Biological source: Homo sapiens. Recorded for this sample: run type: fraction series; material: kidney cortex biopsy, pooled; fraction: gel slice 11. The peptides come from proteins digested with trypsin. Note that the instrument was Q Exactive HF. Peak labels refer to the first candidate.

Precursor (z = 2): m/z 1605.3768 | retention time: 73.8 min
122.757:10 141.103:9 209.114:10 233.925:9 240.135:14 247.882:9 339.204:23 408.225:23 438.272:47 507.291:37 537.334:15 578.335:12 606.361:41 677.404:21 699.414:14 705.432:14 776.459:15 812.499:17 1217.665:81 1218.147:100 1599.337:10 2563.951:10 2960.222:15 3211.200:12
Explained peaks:
m/z 240.135: APA internal
m/z 339.204: b4
m/z 408.225: PAPAA internal
m/z 438.272: PAAVV internal
m/z 507.291: b6
m/z 578.335: b7
m/z 677.404: b8
m/z 699.414: y6
m/z 776.459: b9
m/z 812.499: y7
m/z 1217.665: y24 2+
Assignment: VAPAPAAVVPPTGPGMAPVPTGVFTDIPISNIR (60%)
Neutral mass: 3208.739 Da